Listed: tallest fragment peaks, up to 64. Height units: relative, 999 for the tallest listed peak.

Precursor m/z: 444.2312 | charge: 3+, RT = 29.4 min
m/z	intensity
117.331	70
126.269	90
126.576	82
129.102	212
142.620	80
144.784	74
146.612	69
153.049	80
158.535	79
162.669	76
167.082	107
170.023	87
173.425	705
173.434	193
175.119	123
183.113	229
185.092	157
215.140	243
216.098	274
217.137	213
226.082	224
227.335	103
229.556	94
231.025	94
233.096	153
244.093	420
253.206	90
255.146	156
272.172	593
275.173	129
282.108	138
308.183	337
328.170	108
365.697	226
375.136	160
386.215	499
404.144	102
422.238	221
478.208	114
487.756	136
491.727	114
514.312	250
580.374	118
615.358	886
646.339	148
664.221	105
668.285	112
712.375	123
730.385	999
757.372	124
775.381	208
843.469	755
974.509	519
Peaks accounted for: y(1) 175.12 | internal NE-28 216.10 | internal NE-18 226.08 | internal NE 244.09 | y(2)-17 255.15 | y(2) 272.17 | y(5)^2 308.18 | y(6)^2 365.70 | internal NEM 375.14 | y(3) 386.22 | y(7)^2 422.24 | y(8)^2 487.76 | y(4) 514.31 | y(5) 615.36 | y(6)-18 712.38 | y(6) 730.39 | y(7) 843.47 | y(8) 974.51
Rank 1: INEMLDTKNPR
Assignment confidence: almost certain
Lower-ranked matches: nothing close
Modifications: none; Chemical formula: C55H95N17O19S; Monoisotopic mass: 1329.6711 Da; Precursor mass error: +0.5 ppm; Matched intensity: 58%; Bond coverage: 8 of 10; Order not shown by the fragments: I1-E3

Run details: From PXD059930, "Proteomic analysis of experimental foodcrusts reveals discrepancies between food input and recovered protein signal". Salmon, beef fat and beetroot were mixed in 20% steps (21 mixtures), cooked repeatedly in ceramic vessels and the charred foodcrust was sampled after the 1st, 5th and 9th cooking and after 52 days of burial. Proteomics tested how well the recovered proteins reflect the food input. This deposit holds a few food reference runs and a foodcrust run. Proteolysis was carried out with trypsin. These are HCD spectra acquired on Orbitrap Fusion.